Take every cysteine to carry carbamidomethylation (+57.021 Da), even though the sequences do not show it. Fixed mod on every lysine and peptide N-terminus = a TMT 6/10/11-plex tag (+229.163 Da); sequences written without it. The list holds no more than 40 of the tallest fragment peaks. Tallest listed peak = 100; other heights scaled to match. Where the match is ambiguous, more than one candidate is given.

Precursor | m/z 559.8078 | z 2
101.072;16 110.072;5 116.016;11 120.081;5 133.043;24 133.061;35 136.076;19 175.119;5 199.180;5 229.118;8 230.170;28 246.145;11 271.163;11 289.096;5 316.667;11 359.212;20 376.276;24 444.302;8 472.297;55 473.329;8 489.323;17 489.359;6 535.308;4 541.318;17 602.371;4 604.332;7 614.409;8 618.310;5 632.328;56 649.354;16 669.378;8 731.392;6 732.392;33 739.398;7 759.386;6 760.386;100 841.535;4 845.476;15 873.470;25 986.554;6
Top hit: EICQLLN (99%)
Formula: C45[13C]4H84N11[15N]O15S
Calculated monoisotopic mass: 1117.6004 Da
Backbone bonds with an ion: 6 of 6
Neutral mass: 1117.601 Da
Residues whose order the peaks leave open: none
Peak assignments:
101.072;16 [imm(Q)] 110.072;5 [unknown] 116.016;11 [unknown] 120.081;5 [unknown] 133.043;24 [imm(C(cam))] 133.061;35 [y_1] 136.076;19 [unknown] 175.119;5 [unknown] 199.180;5 [unknown] 229.118;8 [y_2-17] 230.170;28 [intact tag] 246.145;11 [y_2] 271.163;11 [unknown] 289.096;5 [CQ internal] 316.667;11 [unknown] 359.212;20 [b_1] 376.276;24 [unknown] 444.302;8 [a_2] 472.297;55 [b_2] 473.329;8 [unknown] 489.323;17 [unknown] 489.359;6 [unknown] 535.308;4 [unknown] 541.318;17 [unknown] 602.371;4 [unknown] 604.332;7 [a_3] 614.409;8 [unknown] 618.310;5 [unknown] 632.328;56 [b_3] 649.354;16 [unknown] 669.378;8 [unknown] 731.392;6 [unknown] 732.392;33 [a_4] 739.398;7 [unknown] 759.386;6 [unknown] 760.386;100 [b_4] 841.535;4 [unknown] 845.476;15 [a_5] 873.470;25 [b_5] 986.554;6 [b_6]

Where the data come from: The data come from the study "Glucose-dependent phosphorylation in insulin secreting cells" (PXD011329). The sample under study is from Rattus norvegicus. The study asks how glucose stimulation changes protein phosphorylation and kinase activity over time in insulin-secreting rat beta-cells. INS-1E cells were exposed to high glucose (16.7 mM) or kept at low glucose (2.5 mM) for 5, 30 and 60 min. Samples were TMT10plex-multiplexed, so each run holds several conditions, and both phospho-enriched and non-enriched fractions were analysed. Sample conditions: strain: INS-1E; material: cell lysate; medium: Krebs-Ringer bicarbonate HEPES buffer; multiplexed conditions: high glucose 16.7 mM and low glucose 2.5 mM at 5, 30 and 60 min. Digestion enzyme: trypsin. Data acquired on LTQ Orbitrap Elite.